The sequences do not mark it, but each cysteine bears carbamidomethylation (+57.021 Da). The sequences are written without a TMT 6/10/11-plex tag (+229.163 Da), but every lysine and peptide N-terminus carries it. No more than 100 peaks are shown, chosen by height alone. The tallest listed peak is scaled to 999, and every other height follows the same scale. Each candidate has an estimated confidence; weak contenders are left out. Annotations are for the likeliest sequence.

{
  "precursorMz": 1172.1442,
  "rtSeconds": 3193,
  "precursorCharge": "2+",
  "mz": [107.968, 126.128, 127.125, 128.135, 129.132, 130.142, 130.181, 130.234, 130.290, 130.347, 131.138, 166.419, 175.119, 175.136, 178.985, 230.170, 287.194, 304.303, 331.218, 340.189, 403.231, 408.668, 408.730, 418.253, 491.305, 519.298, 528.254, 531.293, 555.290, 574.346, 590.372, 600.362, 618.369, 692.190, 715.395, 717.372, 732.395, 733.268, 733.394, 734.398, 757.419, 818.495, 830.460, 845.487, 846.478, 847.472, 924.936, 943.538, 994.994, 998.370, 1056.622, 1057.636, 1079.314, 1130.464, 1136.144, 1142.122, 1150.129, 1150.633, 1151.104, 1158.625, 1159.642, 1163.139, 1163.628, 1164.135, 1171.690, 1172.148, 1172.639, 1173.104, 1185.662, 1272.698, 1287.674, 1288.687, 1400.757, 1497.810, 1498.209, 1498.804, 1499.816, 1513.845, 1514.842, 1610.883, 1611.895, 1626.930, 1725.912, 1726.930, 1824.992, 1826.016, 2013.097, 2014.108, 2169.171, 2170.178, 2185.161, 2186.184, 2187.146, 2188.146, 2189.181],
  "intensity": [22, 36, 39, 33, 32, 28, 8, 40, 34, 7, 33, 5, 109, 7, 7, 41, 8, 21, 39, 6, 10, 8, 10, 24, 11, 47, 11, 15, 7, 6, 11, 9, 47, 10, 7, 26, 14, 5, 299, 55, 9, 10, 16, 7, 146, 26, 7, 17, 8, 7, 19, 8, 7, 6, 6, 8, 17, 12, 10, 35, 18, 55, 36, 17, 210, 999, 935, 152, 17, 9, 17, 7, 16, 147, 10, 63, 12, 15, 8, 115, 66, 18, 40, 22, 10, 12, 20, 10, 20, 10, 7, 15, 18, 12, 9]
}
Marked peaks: 175.119 -> y1, 403.231 -> y3, 531.293 -> y4, 717.372 -> y5, 830.460 -> y6, 1158.625 -> y9, 1287.674 -> y10, 1497.810 -> y12, 1610.883 -> y13, 1725.912 -> y14, 1824.992 -> y15, 2013.097 -> y17, 331.218 -> b1, 418.253 -> b2, 519.298 -> b3, 618.369 -> b4, 733.394 -> b5, 846.478 -> b6, 943.538 -> b7, 1056.622 -> b8, 1185.662 -> b9, 1272.698 -> b10, 1400.757 -> b11, 1513.845 -> b12, 1626.930 -> b13, 2169.171 -> b17, 600.362 -> b4-H2O, 715.395 -> b5-H2O, 491.305 -> a3, 590.372 -> a4, 1163.139 -> precursor-H2O(2+), 1172.148 -> precursor(2+), 340.189 -> internal-PIE, 230.170 -> tag ion, 126.128 -> reporter, 127.125 -> reporter, 128.135 -> reporter, 129.132 -> reporter, 130.142 -> reporter, 131.138 -> reporter, 734.398 -> b5+i, 1172.639 -> precursor(2+)+i, 1288.687 -> y10+i, 1498.804 -> y12+i, 1499.816 -> y12+2i, 1514.842 -> b12+i, 1611.895 -> y13+i, 2014.108 -> y17+i, 2170.178 -> b17+i
First choice: TSTVDLPIESQLLWQLDR [0.99]
PTMs: only the fixed ones | Calculated mass: 2342.2685 Da | Mass error: +2.3 ppm | Matched intensity: 81% | Backbone bonds with an ion: 16 of 17 | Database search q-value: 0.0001 | Protein match: Heat shock 70 kDa protein 4 (Hspa4, O88600) | Location: 574-591 | Taxon: Rattus norvegicus

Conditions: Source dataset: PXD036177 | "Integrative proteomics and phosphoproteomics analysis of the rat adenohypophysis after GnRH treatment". Species sampled: Rattus norvegicus. Sample conditions: material: adenohypophysis; multiplexed conditions: negative control and GnRH (gonadorelin) treated. The enzyme used for digestion was trypsin. Fragment spectra were generated by HCD and measured on Q Exactive HF.